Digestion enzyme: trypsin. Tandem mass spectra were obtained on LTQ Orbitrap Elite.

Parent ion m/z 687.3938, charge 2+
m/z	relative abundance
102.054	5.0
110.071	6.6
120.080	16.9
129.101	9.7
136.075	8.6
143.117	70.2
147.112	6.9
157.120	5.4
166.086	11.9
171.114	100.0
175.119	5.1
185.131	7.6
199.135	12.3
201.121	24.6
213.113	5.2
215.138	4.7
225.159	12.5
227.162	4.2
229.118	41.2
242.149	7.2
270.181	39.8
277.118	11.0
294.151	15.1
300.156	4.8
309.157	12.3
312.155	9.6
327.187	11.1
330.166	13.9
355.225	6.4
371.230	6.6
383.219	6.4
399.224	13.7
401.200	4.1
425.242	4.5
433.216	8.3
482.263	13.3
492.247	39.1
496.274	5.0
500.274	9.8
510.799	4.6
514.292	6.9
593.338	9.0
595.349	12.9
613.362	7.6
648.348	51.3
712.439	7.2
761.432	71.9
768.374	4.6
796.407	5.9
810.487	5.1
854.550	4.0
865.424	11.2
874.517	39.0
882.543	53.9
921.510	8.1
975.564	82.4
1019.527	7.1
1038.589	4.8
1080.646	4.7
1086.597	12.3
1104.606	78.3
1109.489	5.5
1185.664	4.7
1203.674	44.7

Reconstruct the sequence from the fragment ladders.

Precursor: m/z 687.3938; charge: 2+; neutral mass: 1372.773 Da.

y ladder from the C-terminus, baseline water + proton = 19.018:
y1 166.086: +147.068 = F
y 492.247: +326.161 = an unassigned stretch
y 648.348: +156.101 = R
y 761.432: +113.084 = L/I
y 874.517: +113.085 = L/I
y 975.564: +101.047 = T
y 1104.606: +129.042 = E
y 1203.674: +99.068 = V
Subtracting the last y ion from MH+: 170.11 = tentatively A + V, or G + L/I, order unknown

b series read N-terminus first; origin at a proton (1.007):
b2 171.114: +170.107 = tentatively A + V, or G + L/I, order unknown
b3 270.181: +99.067 = V
b4 399.224: +129.043 = E
b5 500.274: +101.050 = T
b6 613.362: +113.088 = L/I
b8 882.543: +269.181 = tentatively L/I + R, order unknown
b10 1080.646: +198.103 = tentatively P + T, order unknown
The gap from the last b ion to the whole peptide (MH+, less water) is 275.12, which corresponds to tentatively F + Q, or K + M(+15.99), order unknown

Between the cleavages of b 1080.646 and y 166.086, by the precursor mass: 128.06 = Q

These singly charged ions give only part of the sequence: (170.107 Da)VETLLR(198.103 Da)QF. L = Leu or Ile.

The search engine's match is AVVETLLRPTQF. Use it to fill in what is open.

170.107 = AV (calculated 170.106)
198.103 = PT (calculated 198.100)
Whole peptide: calculated 1372.771 Da, measured 1372.773.

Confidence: confident
Ion assignments: 102.054 = E immonium, 120.080 = F immonium, 143.117 = a2, 166.086 = y1, 171.114 = b2, 215.138 = internal TL, 229.118 = internal VE, 270.181 = b3, 277.118 = y2-17, 312.155 = internal VET-18, 330.166 = internal VET, 371.230 = a4, 399.224 = b4, 482.263 = b5-18, 492.247 = y4, 500.274 = b5, 593.338 = y10-18(2+), 595.349 = b6-18, 613.362 = b6, 648.348 = y5, 761.432 = y6, 854.550 = a8, 874.517 = y7, 882.543 = b8, 975.564 = y8, 1080.646 = b10, 1086.597 = y9-18, 1104.606 = y9, 1185.664 = y10-18, 1203.674 = y10